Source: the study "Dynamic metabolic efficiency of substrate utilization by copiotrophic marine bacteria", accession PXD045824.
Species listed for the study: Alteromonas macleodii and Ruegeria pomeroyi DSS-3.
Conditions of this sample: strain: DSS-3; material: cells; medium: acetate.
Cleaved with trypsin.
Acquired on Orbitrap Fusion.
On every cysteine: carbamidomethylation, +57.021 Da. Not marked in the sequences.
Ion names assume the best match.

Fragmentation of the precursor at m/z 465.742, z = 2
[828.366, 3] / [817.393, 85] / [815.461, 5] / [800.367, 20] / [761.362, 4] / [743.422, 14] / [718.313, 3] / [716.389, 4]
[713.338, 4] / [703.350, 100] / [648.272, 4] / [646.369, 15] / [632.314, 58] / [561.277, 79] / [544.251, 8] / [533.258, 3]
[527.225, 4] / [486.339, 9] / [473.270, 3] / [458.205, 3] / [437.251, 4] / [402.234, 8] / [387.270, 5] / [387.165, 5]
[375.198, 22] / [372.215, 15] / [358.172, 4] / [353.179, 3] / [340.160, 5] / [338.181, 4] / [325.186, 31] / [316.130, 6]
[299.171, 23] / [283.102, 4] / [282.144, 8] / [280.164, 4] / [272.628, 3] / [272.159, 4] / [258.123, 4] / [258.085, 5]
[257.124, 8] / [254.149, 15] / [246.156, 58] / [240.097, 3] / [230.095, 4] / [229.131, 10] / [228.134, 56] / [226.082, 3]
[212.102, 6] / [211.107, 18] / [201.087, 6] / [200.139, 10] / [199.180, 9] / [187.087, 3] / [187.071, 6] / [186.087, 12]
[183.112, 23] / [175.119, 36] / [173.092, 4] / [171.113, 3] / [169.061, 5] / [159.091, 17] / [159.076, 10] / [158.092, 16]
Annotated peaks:
- y6, 703.350
- y7, 817.393
- y4, 561.277
- y2, 246.156
- y5, 632.314
- b2, 228.134
- y1, 175.119
- b3, 299.171
- y3, 375.198
- y7-NH3, 800.367
- b2-NH3, 211.107
- immonium W, 159.091
- y1-NH3, 158.092
- int NA, 186.087
- a2, 200.139
- y2-NH3, 229.131
- y4-NH3, 544.251
- int NAA, 257.124
- b3-NH3, 282.144
- int WE, 316.130
- int EA, 201.087
- int AWE, 387.165
- y3-NH3, 358.172
- int AW, 258.123
- int EA-CO, 173.092
- int AAWE, 458.205
- y4-NH3²⁺, 272.628
- b4-NH3, 353.179
Call: INAAWEAR
Estimated probability: 99%
Formula: C41H63N13O12
Intensity explained: 73%
Bonds covered: 7 of 7
Protein's organism: Ruegeria pomeroyi
Order taken from the database: none